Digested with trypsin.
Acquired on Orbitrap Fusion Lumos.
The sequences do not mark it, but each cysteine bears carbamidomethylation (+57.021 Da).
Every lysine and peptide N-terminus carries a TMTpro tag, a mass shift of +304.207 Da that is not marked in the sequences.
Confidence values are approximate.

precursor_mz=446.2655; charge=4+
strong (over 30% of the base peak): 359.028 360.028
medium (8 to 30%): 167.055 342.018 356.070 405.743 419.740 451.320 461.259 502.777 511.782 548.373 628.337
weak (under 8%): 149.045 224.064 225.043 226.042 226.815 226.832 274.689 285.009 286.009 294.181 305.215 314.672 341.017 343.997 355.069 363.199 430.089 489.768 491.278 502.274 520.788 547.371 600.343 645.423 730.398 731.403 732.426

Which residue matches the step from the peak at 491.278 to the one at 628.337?
The interval measures 137.059 and matches histidine (H), residue mass 137.059.

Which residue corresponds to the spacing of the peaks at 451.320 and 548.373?
The gap amounts to 97.053; the matching residue is proline (P) at residue mass 97.053.

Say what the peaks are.
451.320 y1 +K
548.373 y2 +P
274.689 y2++
645.423 y3 +P
491.278 b2 +AD
628.337 b3 +H
314.672 b3++
363.199 b4++ +P
419.740 b5++ +L
520.788 b7++ +TT
461.259 b6-H2O++
511.782 b7-H2O++
600.343 a3
305.215 intact tag

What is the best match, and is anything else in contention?
ADHPLTTPPPK (confidence 99%)

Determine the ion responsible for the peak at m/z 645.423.
Ion y3 is the peak at m/z 645.423: the last 3 residues (PPK), charge 1+.